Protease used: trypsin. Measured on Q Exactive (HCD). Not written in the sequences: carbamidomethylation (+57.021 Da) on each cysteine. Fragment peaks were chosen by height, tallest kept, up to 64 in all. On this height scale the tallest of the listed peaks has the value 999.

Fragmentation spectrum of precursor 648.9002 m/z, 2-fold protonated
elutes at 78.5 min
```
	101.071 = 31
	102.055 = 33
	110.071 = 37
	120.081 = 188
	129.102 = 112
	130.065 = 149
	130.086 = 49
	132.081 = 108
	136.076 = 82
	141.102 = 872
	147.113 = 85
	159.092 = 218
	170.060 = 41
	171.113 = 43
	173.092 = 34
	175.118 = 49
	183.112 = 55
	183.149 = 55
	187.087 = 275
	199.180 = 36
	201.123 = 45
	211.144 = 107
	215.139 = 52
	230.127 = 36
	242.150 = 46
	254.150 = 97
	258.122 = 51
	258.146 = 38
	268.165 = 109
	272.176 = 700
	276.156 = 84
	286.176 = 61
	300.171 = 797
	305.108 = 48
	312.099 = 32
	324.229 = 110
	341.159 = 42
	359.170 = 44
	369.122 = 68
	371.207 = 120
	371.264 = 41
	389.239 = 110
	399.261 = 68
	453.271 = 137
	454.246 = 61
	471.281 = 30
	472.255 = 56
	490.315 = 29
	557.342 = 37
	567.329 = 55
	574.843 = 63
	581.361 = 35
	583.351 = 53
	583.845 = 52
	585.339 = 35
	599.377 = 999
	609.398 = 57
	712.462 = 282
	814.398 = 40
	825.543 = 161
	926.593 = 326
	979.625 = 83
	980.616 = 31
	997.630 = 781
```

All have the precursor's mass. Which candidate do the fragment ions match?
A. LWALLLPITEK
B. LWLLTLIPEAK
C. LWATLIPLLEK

Choice C, LWATLIPLLEK. b and y ions that find a matching peak: 6 for A, 3 for B and 12 for C.

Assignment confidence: very strong
Fragment ions: imm E at 102.055, y1-H2O at 129.102, y1-NH3 at 130.086, y1 at 147.113, imm W at 159.092, int(AT) at 173.092, int(IP-CO) at 183.149, int(IP) at 211.144, int(TL) at 215.139, int(WA-CO) at 230.127, int(WA) at 258.122, y2-H2O at 258.146, int(ATL-H2O) at 268.165, a2 at 272.176, y2 at 276.156, int(ATL) at 286.176, b2 at 300.171, int(LIP) at 324.229, int(WAT-H2O) at 341.159, int(WAT) at 359.170, b3 at 371.207, y3 at 389.239, int(ATLI) at 399.261, int(PLLE) at 453.271, b4-H2O at 454.246, b4 at 472.255, y9-H2O^2+ at 490.315, a5 at 557.342, b5-H2O at 567.329, y5-H2O at 581.361, y10-H2O^2+ at 583.351, y10-NH3^2+ at 583.845, b5 at 585.339, y5 at 599.377, y6 at 712.462, y7 at 825.543, y8 at 926.593, y9-H2O at 979.625, y9 at 997.630